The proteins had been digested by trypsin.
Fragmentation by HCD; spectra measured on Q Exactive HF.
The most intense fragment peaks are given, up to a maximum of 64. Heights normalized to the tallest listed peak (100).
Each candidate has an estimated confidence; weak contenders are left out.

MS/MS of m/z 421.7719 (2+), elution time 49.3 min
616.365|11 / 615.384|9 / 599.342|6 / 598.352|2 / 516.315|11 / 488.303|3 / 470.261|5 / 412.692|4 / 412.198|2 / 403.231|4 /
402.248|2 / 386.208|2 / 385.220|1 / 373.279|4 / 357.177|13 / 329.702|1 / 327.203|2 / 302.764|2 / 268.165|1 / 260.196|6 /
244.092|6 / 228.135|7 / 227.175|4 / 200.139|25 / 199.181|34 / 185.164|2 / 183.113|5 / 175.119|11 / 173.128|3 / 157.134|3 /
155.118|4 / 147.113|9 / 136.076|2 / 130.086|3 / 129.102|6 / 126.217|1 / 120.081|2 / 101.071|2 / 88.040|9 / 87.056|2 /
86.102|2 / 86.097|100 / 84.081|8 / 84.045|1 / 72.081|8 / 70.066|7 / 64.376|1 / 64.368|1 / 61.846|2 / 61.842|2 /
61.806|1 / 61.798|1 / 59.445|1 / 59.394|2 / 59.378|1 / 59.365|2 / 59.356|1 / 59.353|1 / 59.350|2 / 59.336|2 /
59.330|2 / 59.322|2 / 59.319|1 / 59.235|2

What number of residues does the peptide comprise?
Length: 7 residues.

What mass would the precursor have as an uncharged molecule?
841.529 Da, which is the difference m/z − 1.00728 multiplied by 2.

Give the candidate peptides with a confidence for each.
LIQDIIK (98%)

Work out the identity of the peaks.
147.113: y1, 260.196: y2, 373.279: y3, 488.303: y4, 616.365: y5, 227.175: b2, 470.261: b4, 129.102: y1-18, 130.086: y1-17, 598.352: y5-18, 599.342: y5-17, 199.181: a2, 244.092: int(QD), 357.177: int(IQD), 84.045: Q-17 immonium, 84.081: K-17 immonium, 86.097: L/I immonium, 88.040: D immonium, 101.071: Q immonium
Further peaks fit a co-eluting peptide: NLVILDR [z=2] - 175.119: y1, 228.135: b2, 327.203: b3, 403.231: y3, 516.315: y4, 615.384: y5